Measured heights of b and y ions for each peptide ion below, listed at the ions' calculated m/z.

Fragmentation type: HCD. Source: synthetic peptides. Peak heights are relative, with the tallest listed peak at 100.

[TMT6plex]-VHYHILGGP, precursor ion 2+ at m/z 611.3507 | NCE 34
116.071 8 y1
173.092 9 y2
230.114 6 y3
329.239 3 b1
343.198 4 y4
383.714 100 b4 2+
440.256 43 b5 2+
466.298 10 b2
496.798 15 b6 2+
525.308 12 b7 2+
553.819 11 b8 2+
593.341 2 y6
629.361 23 b3
766.420 22 b4
879.504 7 b5
1106.631 1 b8

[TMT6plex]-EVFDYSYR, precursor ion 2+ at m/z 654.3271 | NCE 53
175.119 69 y1
338.182 11 y2
359.213 100 b1
425.214 6 y3
458.281 39 b2
588.278 14 y4
605.350 11 b3
720.377 32 b4

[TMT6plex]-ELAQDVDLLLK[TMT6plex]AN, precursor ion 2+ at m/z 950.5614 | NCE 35
359.213 100 b1
472.297 63 b2
543.334 65 b3
561.356 46 y3
671.393 36 b4
674.440 32 y4
786.419 78 b5
849.016 49 b11 2+
884.535 23 b12 2+
885.488 25 b6
900.608 23 y6
1000.515 57 b7
1015.635 9 y7
1113.599 34 b8
1226.683 27 b9
1229.730 10 y9
1339.767 14 b10